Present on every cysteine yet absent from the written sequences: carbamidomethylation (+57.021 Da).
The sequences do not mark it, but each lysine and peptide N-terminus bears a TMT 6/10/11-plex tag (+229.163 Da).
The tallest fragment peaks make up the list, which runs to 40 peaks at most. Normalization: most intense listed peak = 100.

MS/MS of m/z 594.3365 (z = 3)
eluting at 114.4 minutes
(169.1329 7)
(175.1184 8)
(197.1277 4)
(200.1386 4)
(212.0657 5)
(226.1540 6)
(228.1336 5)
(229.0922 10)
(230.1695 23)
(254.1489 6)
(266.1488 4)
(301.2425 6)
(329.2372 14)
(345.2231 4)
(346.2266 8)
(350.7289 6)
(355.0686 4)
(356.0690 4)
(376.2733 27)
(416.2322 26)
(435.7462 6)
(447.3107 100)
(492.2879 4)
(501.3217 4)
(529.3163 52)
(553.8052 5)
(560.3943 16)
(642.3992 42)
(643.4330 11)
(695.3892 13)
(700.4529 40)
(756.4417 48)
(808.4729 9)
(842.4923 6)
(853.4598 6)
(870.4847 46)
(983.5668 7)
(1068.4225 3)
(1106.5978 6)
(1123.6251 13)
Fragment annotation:
376.2733: y1
447.3107: y2
560.3943: y3
416.2322: b2
529.3163: b3
642.3992: b4
756.4417: b5
870.4847: b6
983.5668: b7
643.4330: y4-H3PO4
700.4529: y5-H3PO4
350.7289: y5-H3PO4(2+)
853.4598: b6-NH3
1123.6251: b9-H3PO4
501.3217: a3
842.4923: a6
200.1386: internal-IN-CO
228.1336: internal-IN
229.0922: internal-NN
230.1695: cleaved tag
Peptide call: ADLINNLGT(ph)IAK (confident, 99%)
PTMs: phosphorylation on T9
Elemental formula: C70[13C]8H136N17[15N]2O25P
Calculated mass: 1779.9901 Da
Mass error: -1.4 ppm
Share of listed intensity explained: 79%
Bonds covered: 9 of 11
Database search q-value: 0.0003

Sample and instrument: The sample is from Homo sapiens. Experimental condition: material: cells; medium: IMDM with GlutaMAX and 10% fetal bovine serum; extract: pSer/pThr phosphopeptides (Ti4+-IMAC). Proteolysis was carried out with trypsin. Mass spectrometer Q Exactive Plus, fragmentation HCD.